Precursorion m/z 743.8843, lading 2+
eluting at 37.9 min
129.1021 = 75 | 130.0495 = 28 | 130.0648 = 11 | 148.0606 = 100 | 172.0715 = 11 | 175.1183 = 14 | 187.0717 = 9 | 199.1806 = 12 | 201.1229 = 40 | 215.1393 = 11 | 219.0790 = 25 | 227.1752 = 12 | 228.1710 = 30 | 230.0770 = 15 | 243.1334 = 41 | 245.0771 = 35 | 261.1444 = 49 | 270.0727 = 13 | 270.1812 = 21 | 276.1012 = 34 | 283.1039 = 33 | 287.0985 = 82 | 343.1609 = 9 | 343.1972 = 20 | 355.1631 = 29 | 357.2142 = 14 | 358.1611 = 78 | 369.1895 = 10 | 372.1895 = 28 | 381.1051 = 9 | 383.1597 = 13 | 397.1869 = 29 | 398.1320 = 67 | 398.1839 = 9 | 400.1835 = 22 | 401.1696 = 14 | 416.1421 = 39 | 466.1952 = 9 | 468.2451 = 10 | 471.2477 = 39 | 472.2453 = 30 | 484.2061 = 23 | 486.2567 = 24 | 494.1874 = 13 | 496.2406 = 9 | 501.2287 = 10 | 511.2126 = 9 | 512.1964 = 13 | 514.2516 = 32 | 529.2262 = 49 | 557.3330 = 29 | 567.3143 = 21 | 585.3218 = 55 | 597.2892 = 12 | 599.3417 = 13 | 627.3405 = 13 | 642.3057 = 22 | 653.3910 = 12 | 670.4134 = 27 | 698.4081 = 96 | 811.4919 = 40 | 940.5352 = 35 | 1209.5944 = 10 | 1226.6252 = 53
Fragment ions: y1-H2O = 130.0495, y1 = 148.0606, int(GN) = 172.0715, int(EG) = 187.0717, int(II-CO) = 199.1806, int(II) = 227.1752, b2 = 228.1710, int(ND) = 230.0770, y2-H2O = 243.1334, int(DE) = 245.0771, y2 = 261.1444, int(GND) = 287.0985, int(NDI) = 343.1609, b3 = 343.1972, y3-H2O = 358.1611, int(GNDI) = 400.1835, int(EGND) = 416.1421, int(DEII) = 471.2477, b4 = 472.2453, int(KDEI) = 486.2567, y5-H2O = 529.2262, a5 = 557.3330, b5-H2O = 567.3143, b5 = 585.3218, a6 = 670.4134, b6 = 698.4081, b7 = 811.4919, b8 = 940.5352, b11-NH3 = 1209.5944, b11 = 1226.6252
Proposed peptide: VKDEIILEGNDIE - 99%
Theoretical neutral mass: 1485.7563 Da | Mass error: -1.5 ppm | Share of listed intensity explained: 61% | Bond coverage: 9 of 12 | Precursor neutral mass: 1485.754 Da

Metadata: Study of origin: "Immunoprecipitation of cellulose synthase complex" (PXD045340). The sample under study is from Arabidopsis thaliana. Recorded for this sample: material: seedlings; genotype: expressing LTi6b-GFP; treatment: control bait LTi6b-GFP; time: 10 days old; extract: GFP-Trap immunoprecipitation, on-bead trypsin digest. Digestion protease: trypsin. Fragment spectra were generated by HCD and measured on Q Exactive.